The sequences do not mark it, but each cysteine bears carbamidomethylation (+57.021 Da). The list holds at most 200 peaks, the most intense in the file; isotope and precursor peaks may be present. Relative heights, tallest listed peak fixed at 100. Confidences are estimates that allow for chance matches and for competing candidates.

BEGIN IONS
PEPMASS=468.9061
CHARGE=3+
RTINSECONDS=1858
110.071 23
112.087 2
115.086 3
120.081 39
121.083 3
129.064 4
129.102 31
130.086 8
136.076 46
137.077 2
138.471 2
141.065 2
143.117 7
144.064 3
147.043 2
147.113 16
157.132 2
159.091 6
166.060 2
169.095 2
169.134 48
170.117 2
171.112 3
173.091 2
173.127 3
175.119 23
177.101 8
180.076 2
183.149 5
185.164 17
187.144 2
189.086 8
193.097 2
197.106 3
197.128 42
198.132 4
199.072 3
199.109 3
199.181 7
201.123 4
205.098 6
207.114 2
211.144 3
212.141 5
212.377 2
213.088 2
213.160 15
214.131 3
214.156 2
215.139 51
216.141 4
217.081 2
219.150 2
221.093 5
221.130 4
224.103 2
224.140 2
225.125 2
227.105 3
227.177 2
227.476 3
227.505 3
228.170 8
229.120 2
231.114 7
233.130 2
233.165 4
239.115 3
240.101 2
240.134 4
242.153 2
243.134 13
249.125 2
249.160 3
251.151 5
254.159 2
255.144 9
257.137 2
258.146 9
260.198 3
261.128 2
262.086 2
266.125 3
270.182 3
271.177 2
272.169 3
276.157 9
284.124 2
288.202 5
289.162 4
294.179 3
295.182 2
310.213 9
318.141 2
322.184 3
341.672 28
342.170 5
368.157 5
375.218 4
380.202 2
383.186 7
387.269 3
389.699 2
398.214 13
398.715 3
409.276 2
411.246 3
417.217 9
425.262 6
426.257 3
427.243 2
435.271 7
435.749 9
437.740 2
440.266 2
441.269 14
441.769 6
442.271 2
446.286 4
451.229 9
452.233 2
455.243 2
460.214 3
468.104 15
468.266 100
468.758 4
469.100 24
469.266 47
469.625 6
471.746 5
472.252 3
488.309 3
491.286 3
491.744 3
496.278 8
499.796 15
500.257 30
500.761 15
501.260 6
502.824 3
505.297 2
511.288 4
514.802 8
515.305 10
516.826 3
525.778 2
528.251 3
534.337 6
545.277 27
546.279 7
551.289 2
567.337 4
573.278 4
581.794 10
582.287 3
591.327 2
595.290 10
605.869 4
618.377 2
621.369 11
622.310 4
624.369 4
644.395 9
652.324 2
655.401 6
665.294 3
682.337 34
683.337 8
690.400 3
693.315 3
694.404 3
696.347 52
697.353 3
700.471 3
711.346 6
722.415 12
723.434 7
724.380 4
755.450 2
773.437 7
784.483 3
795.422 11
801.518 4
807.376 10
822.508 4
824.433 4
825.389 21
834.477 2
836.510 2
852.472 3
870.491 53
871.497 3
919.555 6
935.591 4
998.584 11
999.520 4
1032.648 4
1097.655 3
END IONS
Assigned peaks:
175.119  y1
289.162  y2
417.217  y3
545.277  y4
682.337  y5
341.672  y5 2+
795.422  y6
398.214  y6 2+
471.746  y7 2+
999.520  y8
500.257  y8 2+
581.794  y9 2+
243.134  b2
528.251  y4-NH3
389.699  y6-NH3 2+
491.744  y8-NH3 2+
573.278  y9-NH3 2+
225.125  b2-H2O
215.139  a2
368.157  int(YGF)
455.243  int(GFLH)
110.071  H immonium
112.087  R-NH3 immonium
120.081  F immonium
136.076  Y immonium
121.083  F immonium isotope
137.077  Y immonium isotope
216.141  a2 isotope
342.170  y5 2+ isotope
398.715  y6 2+ isotope
472.252  y7 2+ isotope
500.761  y8 2+ isotope
501.260  y8 2+ 2nd isotope
546.279  y4 isotope
683.337  y5 isotope
Peptide: ELYGFLHQQNR
Confidence: confident, 99%
Modifications: none | Elemental formula: C63H93N19O18 | Error: +1.3 ppm | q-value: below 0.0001 | Source protein: Uridylate-specific endoribonuclease (ENDOU, A6QLQ8) | Position in protein: 244-254 | Residues the ladder does not order: E1-L2

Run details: In terms of species, the sample is from Bos taurus. Proteolysis: trypsin. How were the spectra acquired? On Q Exactive HF, using HCD.